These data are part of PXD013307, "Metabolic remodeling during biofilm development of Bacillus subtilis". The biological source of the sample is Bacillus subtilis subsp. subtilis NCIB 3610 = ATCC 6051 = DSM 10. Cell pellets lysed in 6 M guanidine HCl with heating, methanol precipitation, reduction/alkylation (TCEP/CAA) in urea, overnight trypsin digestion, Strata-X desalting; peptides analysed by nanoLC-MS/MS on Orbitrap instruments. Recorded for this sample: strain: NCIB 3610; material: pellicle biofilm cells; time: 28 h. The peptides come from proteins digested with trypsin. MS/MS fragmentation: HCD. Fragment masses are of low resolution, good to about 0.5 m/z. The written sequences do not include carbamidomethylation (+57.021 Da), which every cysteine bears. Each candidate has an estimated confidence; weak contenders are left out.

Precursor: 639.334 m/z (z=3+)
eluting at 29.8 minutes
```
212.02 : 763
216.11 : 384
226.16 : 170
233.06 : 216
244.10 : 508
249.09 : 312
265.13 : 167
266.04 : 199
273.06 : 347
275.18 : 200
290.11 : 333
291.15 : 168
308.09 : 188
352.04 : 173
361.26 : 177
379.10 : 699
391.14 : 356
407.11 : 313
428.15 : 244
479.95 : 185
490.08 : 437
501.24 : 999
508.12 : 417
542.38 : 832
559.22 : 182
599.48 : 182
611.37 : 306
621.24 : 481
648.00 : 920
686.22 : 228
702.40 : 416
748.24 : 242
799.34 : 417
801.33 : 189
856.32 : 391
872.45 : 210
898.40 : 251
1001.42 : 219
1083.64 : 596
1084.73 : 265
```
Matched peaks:
| m/z | ion |
|---|---|
| 275.18 | y2 +KK |
| 801.33 | y7 |
| 872.45 | y8 +A |
| 1083.64 | y10 +PN |
| 542.38 | y10(2+) |
| 599.48 | y11(2+) +N |
| 648.00 | y12(2+) +P |
| 216.11 | b2 +TN |
| 273.06 | b3 +G |
| 1084.73 | y10 isotope |
Proposed peptide: TNGYSVPNPNAQADVIKK
ID confidence: 0.99
Modifications: none | Molecular formula: C83H134N24O28 | Cleavages seen: 8 of 17 | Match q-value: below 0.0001 | Source protein: Polyketide synthase PksL (pksL, Q05470)